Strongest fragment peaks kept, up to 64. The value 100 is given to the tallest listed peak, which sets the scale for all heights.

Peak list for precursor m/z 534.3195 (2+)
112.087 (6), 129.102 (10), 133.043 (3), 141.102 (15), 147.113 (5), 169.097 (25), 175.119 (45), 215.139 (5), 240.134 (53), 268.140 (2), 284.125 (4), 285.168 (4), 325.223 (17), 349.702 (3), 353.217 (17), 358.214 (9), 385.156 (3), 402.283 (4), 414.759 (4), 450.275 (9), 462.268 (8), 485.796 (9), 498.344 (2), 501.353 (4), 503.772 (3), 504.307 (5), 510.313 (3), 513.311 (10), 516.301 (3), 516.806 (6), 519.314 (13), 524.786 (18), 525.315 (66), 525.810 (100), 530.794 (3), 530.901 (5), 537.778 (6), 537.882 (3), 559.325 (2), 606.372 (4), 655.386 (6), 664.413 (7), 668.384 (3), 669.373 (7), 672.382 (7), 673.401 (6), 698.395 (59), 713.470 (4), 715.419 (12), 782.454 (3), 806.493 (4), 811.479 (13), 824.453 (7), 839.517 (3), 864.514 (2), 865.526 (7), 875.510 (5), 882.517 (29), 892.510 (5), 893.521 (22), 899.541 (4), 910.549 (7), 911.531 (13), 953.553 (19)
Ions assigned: 175.12 (y1) | 462.27 (y4) | 715.42 (y6) | 358.21 (y6²⁺) | 414.76 (y7²⁺) | 899.54 (y8) | 485.80 (y9²⁺) | 169.10 (b2) | 240.13 (b3) | 353.22 (b4) | 450.28 (b5) | 606.37 (b6) | 806.49 (b8) | 893.52 (b9) | 698.40 (y6-NH3) | 349.70 (y6-NH3²⁺) | 811.48 (y7-NH3) | 882.52 (y8-NH3) | 953.55 (y9-NH3) | 875.51 (b9-H2O) | 141.10 (a2) | 325.22 (a4) | 865.53 (a9) | 525.32 (parent-H2O²⁺) | 525.81 (parent-NH3²⁺) | 112.09 (immonium R-NH3)
Best hit: PAALPRSLSR (0.99)
Chemical formula: C46H82N16O13
Theoretical neutral mass: 1066.6247 Da
Precursor error: -0.3 ppm
Neutral mass: 1066.624 Da

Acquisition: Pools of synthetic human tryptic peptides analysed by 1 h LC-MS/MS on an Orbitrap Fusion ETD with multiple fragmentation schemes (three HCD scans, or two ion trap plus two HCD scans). Sample details: run type: standard. MS/MS fragmentation: HCD. The peptides are synthetic standards.